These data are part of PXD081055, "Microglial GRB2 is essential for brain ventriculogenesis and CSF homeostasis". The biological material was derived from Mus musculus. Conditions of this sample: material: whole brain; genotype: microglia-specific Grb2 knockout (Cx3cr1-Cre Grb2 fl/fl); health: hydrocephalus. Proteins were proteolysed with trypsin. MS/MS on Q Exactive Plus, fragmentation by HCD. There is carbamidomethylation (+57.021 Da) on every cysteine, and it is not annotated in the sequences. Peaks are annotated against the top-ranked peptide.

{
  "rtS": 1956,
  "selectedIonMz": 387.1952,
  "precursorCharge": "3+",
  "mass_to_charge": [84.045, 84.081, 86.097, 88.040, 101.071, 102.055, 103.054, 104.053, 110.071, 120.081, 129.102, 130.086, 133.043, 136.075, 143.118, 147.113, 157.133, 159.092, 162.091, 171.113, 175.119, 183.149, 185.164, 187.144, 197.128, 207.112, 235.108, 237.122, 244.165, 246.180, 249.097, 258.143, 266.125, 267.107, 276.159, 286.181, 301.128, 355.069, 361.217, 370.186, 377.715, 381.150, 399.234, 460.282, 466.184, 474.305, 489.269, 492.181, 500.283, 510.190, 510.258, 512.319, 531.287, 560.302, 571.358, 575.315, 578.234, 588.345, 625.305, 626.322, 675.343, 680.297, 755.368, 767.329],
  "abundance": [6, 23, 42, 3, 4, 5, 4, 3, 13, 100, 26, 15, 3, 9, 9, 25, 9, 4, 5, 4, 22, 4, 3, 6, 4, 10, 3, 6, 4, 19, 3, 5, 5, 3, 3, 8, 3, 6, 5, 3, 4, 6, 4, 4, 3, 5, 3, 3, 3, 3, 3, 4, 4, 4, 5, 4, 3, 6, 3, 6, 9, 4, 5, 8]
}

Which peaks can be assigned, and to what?
147.113 [y1]; 246.180 [y2]; 489.269 [y4]; 626.322 [y5]; 755.368 [y6]; 235.108 [b2]; 129.102 [y1-H2O]; 130.086 [y1-NH3]; 207.112 [a2]; 143.118 [internal GI-CO]; 171.113 [internal GI]; 249.097 [internal EH-H2O]; 258.143 [internal SGI]; 266.125 [internal HQ]; 267.107 [internal EH]; 381.150 [internal HQD]; 510.190 [internal EHQD]; 84.045 [Imm-E-H2O]; 84.081 [Imm-K-NH3]; 86.097 [Imm-L/I]; 88.040 [Imm-D]; 101.071 [Imm-Q]; 102.055 [Imm-E]; 110.071 [Imm-H]; 120.081 [Imm-F]

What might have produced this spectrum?
FSGIEHQDVK 0.99

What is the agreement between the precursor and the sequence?
The calculated m/z comes out at 387.1963, for an error of -2.7 ppm.

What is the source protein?
RasGAP-activating-like protein 1 (Rasal1, Q9Z268), residues 451 to 460.

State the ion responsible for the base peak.
Ion Imm-F is the peak at m/z 120.081: the immonium ion of phenylalanine.